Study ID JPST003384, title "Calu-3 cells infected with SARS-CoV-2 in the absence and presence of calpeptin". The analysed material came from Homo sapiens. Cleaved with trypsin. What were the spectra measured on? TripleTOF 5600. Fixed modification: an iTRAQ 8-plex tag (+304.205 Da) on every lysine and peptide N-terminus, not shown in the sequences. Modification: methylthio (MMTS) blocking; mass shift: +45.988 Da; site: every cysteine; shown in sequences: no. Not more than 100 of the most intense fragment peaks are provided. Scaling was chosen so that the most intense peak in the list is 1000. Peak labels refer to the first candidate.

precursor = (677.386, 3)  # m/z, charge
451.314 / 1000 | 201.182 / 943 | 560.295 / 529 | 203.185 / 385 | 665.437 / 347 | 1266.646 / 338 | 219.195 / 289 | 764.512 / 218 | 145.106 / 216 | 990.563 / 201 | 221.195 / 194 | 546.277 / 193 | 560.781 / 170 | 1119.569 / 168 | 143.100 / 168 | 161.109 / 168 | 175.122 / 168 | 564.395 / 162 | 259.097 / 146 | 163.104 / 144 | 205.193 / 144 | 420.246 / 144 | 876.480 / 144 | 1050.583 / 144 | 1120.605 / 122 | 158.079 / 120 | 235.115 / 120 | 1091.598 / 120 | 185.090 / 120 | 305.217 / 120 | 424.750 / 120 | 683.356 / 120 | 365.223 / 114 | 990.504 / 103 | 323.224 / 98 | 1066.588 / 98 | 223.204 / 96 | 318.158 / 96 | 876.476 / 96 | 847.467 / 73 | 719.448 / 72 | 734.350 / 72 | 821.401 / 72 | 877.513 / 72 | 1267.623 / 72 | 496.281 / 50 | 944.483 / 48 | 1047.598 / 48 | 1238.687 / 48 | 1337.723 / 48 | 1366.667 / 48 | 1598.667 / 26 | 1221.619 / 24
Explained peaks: 451.314 -> y1 | 564.395 -> y2 | 665.437 -> y3 | 764.512 -> y4 | 876.480 -> b5 | 1119.569 -> b7 | 560.295 -> b7 2+ | 1266.646 -> b8 | 683.356 -> b9 2+ | 1337.723 -> y9-NH3 | 365.223 -> b4-H2O 2+
Match: RTNAENEFVTIK (high, 99%)
Mods: only the fixed ones | Molecular formula: C75[13C]14H148N24[15N]2O27 | Calculated mass: 2029.1418 Da | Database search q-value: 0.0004 | Protein: Keratin, type II cytoskeletal 1 (KRT1, P04264) | Protein positions: 277-288 | Organism: Homo sapiens | Neutral mass: 2029.136 Da